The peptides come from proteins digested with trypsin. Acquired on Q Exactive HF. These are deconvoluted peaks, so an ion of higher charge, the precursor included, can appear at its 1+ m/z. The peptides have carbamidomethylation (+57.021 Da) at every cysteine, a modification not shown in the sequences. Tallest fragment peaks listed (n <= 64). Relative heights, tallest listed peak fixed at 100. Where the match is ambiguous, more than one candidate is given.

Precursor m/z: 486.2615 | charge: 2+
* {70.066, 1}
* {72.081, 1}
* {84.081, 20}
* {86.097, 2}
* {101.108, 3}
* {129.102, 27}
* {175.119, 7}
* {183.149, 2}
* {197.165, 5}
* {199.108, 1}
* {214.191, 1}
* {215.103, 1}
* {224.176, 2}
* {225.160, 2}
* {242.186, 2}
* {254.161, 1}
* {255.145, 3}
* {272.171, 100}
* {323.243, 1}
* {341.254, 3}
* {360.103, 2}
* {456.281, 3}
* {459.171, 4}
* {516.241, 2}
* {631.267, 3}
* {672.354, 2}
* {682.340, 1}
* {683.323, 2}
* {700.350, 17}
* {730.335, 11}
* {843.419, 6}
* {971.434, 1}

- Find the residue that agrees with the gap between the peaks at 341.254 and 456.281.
  A gap of 115.027 fits aspartate (D), residue mass 115.027.

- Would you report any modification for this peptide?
  Modifications to report: none.

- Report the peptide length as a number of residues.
  It contains 8 residues.

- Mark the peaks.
  imm. P at 70.066, imm. V at 72.081, imm. K-NH3 at 84.081, imm. L/I at 86.097, a1+ at 101.108, y1+ at 175.119, a2+ at 214.191, int(VD) at 215.103, b2-H2O+ at 224.176, b2-NH3+ at 225.160, b2+ at 242.186, y2-H2O+ at 254.161, y2-NH3+ at 255.145, y2+ at 272.171, b3-H2O+ at 323.243, b3+ at 341.254, int(DED) at 360.103, b4+ at 456.281, int(VDED) at 459.171, y4+ at 516.241, y5+ at 631.267, a6+ at 672.354, b6-H2O+ at 682.340, b6-NH3+ at 683.323, b6+ at 700.350, y6+ at 730.335, y7+ at 843.419

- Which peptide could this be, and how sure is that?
  KIVDEDPR
Probability: 0.99
Other possibilities: none found

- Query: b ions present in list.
  b2, b3, b4 and b6.